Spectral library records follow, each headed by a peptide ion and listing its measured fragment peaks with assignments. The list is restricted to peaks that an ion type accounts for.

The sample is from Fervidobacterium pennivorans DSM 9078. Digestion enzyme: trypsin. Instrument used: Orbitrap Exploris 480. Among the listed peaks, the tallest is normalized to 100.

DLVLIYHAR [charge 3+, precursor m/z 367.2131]
136.075	16	Y immonium
158.092	1	y1-NH3
175.119	14	y1
185.165	31	internal LV-CO
192.111	7	y3++
199.180	20	internal LI-CO
201.123	100	a2
209.103	2	internal HA
213.159	21	internal LV
227.175	4	internal LI
229.118	14	b2
246.156	7	y2
273.134	1	internal YH-CO
273.642	11	y4++
301.129	4	internal YH
326.243	2	internal LVL
330.183	9	y5++
383.214	19	y3
386.726	7	y6++
414.213	2	internal IYH
436.260	1	y7++
529.253	3	y4-NH3
546.277	57	y4
642.335	2	y5-NH3
659.361	41	y5
772.444	11	y6
Confidence: 99%

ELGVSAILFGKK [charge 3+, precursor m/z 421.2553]
120.080	12	F immonium
129.102	100	y1-H2O
130.086	4	y1-NH3
131.081	15	internal SA-CO
141.065	6	internal SA-H2O
143.118	3	internal LG-CO
147.113	7	y1
157.097	19	internal GV
157.133	4	internal AI-CO
159.076	11	internal SA
171.112	2	internal LG
185.127	3	internal AI
186.124	11	internal GK
199.181	4	internal IL-CO
215.139	26	a2
225.123	16	b2-H2O
226.120	6	internal GVS-H2O
227.177	2	internal IL
243.132	3	b2
244.130	6	internal GVS
257.198	2	y2-H2O
272.159	9	a3
275.208	6	y2
315.166	5	internal GVSA
332.229	14	y3
333.191	5	internal FGK
381.213	3	b4-H2O
385.242	3	internal SAIL
388.756	2	y7++
432.272	14	y8++
461.288	2	y4-H2O
479.297	31	y4
510.317	3	y10++
539.281	2	b6-H2O
592.381	37	y5
705.465	21	y6
776.502	11	y7
863.531	39	y8
Confidence: 99%

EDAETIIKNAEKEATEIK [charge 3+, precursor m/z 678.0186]
129.102	100	y1-H2O
130.086	16	y1-NH3
147.113	29	y1
217.082	9	a2
227.066	7	b2-H2O
242.186	7	y2-H2O
245.076	14	b2
260.196	16	y2
298.103	7	b3-H2O
630.841	9	y11++
672.014	8	precursor-H2O+++
672.347	13	precursor-NH3+++
687.386	10	y12++
690.368	8	y6
743.925	7	y13++
794.452	14	y14++
894.490	8	y16++
1132.583	10	y10
Confidence: 99%

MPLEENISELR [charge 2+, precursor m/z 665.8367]
158.092	2	y1-NH3
175.119	16	y1
183.149	45	internal PL-CO
201.105	20	a2
211.144	28	internal PL
215.139	6	internal LE-CO
228.134	2	internal NI
229.099	15	b2
243.133	6	internal LE
259.090	2	internal EE
271.175	2	y2-NH3
288.203	26	y2
324.174	5	b3-H2O
340.186	16	internal PLE
342.184	28	b3
417.245	4	y3
443.231	3	a4
469.229	7	internal PLEE
471.229	8	b4
487.248	2	y4-NH3
504.277	26	y4
583.270	4	internal PLEEN
591.310	5	y10-H2O++
600.317	45	y10++
617.361	13	y5
657.328	2	precursor-NH3++
696.353	4	internal PLEENI
714.317	2	b6
731.404	33	y6
842.440	5	y7-H2O
860.446	56	y7
971.476	10	y8-H2O
989.487	100	y8
1084.558	3	y9-H2O
1085.553	3	y9-NH3
1102.572	80	y9
1199.625	37	y10
Confidence: 99%